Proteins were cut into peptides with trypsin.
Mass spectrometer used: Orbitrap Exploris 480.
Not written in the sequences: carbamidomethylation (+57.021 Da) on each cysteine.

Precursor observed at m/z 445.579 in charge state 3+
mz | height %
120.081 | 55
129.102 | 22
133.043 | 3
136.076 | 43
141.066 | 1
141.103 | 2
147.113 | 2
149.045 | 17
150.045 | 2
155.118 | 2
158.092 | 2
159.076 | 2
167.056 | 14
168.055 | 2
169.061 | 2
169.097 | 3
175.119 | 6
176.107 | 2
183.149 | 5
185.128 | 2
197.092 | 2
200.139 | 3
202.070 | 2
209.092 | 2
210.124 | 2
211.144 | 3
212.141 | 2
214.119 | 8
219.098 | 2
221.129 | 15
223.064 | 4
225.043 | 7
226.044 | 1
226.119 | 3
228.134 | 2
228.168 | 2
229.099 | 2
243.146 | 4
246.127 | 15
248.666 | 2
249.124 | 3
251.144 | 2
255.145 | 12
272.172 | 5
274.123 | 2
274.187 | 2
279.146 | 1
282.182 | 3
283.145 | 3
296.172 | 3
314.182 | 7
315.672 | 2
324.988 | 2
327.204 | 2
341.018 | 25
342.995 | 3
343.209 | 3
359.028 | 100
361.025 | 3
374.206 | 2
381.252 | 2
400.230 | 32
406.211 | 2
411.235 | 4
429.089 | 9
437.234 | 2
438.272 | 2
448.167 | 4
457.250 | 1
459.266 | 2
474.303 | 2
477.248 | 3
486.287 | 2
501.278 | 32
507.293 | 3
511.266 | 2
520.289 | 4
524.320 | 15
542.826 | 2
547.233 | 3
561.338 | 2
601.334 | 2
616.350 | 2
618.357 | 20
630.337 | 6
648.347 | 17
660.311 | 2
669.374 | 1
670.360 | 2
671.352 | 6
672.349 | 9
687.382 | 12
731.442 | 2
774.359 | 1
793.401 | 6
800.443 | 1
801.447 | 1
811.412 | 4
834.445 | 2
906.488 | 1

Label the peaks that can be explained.
175.12 [y1+ +R] | 272.17 [y2+ +P] | 343.21 [y3+ +A] | 400.23 [y4+ +G] | 501.28 [y5+ +T] | 251.14 [y5++] | 648.35 [y6+ +F] | 811.41 [y7+ +Y] | 406.21 [y7++] | 243.15 [b2+ +NK] | 314.18 [b3+ +A] | 411.24 [b4+ +P] | 524.32 [b5+ +I] | 687.38 [b6+ +Y] | 834.45 [b7+ +F] | 158.09 [y1-NH3+] | 255.15 [y2-NH3+] | 630.34 [y6-H2O+] | 315.67 [y6-H2O++] | 793.40 [y7-H2O+] | 906.49 [y8-H2O+] | 226.12 [b2-NH3+] | 296.17 [b3-H2O+] | 507.29 [b5-NH3+] | 669.37 [b6-H2O+] | 670.36 [b6-NH3+] | 141.07 [internal TG-H2O] | 141.10 [internal AP-CO] | 159.08 [internal TG] | 169.10 [internal AP] | 183.15 [internal PI-CO] | 200.14 [internal KA] | 211.14 [internal PI] | 221.13 [internal FT-CO] | 249.12 [internal FT] | 282.18 [internal API] | 374.21 [internal PIY] | 120.08 [imm. F] | 136.08 [imm. Y]

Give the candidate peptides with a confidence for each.
NKAPIYFTGAPR (0.99)
Looks chimeric with: CLGSLVSR (2+), giving 274.12 [b2+] | 474.30 [y4+] | 561.34 [y5+] | 618.36 [y6+] | 731.44 [y7+]